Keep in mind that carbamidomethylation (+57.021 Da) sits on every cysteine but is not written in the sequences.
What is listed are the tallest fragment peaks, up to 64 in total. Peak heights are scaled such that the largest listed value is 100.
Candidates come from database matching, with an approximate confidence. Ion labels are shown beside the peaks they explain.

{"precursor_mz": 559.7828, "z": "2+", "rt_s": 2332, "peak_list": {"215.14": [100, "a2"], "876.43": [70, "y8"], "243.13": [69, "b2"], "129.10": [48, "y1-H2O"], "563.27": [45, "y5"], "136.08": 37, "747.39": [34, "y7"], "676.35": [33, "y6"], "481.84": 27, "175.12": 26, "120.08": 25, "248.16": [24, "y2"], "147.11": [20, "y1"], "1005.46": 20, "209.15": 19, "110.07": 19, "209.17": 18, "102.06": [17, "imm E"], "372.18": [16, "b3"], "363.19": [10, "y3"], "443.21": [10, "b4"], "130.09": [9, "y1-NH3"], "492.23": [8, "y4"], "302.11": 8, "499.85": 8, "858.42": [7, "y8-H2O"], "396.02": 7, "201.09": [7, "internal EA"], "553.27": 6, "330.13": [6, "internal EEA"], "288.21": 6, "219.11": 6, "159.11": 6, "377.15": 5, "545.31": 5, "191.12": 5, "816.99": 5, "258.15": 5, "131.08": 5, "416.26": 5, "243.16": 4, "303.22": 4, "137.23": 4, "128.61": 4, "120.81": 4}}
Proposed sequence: LEEAIAEDTK (firm, 99%)
Modifications: none
Formula: C47H79N11O20
Observed mass: 1117.551 Da
Order taken from the database: L1-E2

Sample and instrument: The sample is from Arabidopsis thaliana. Proteins were cut into peptides with trypsin. Instrument: Q Exactive HF, HCD.